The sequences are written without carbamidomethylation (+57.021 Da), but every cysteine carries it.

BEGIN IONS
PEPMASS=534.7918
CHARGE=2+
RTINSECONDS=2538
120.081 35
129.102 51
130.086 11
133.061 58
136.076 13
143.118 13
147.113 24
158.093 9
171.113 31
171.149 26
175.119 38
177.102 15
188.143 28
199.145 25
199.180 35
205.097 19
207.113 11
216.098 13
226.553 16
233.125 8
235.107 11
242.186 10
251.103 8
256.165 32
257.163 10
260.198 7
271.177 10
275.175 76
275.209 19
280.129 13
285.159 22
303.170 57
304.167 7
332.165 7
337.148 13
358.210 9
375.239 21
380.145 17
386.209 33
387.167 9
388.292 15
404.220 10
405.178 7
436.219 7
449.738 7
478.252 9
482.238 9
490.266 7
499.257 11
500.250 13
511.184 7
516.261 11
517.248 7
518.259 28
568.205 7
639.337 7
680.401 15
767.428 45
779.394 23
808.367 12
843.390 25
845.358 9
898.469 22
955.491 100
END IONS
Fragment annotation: 129.102 y1-H2O; 130.086 y1-NH3; 136.076 imm. Y; 143.118 a2; 147.113 y1; 171.113 b2; 275.209 y2; 380.145 internal SYE; 388.292 y3; 449.738 y7^2; 478.252 y8^2; 511.184 internal MSYE; 680.401 y5; 767.428 y6; 898.469 y7; 955.491 y8
Candidate: IGMSYEIKK
ID confidence: 99%
Modified residues: none
Molecular formula: C48H81N11O14S
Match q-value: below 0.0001
Protein's organism: Fervidobacterium pennivorans
Peptide ends: one end was not made by the enzyme
Stretches of unproven order: Y5-E6

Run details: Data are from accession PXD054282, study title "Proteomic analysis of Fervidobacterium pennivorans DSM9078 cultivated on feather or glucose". Organism(s): Fervidobacterium pennivorans DSM 9078. Conditions of this sample: strain: DSM 9078; genome: CP003260. Protein digestion was performed with trypsin. Measured on Orbitrap Exploris 480.